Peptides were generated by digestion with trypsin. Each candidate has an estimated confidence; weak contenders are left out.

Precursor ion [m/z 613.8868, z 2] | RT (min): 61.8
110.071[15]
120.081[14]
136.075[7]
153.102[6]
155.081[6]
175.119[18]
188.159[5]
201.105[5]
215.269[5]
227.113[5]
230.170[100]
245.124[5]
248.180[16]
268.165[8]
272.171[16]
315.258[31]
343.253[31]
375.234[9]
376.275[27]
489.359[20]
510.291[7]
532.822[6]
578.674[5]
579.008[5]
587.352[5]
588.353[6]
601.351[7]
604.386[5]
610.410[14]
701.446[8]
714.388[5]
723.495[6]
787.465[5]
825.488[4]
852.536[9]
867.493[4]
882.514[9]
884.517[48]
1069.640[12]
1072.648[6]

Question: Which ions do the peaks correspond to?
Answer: 230.170 cleaved tag; 884.517 y8; 315.258 a1; 343.253 b1; 175.119 y1; 610.410 b4; 852.536 b6; 375.234 y3; 268.165 internal PGI; 510.291 internal PGILE; 723.495 b5; 245.124 y2-NH3; 787.465 y7; 867.493 y8-NH3

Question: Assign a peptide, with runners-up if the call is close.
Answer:
  [+229.1629]-LPGILELSR, 99%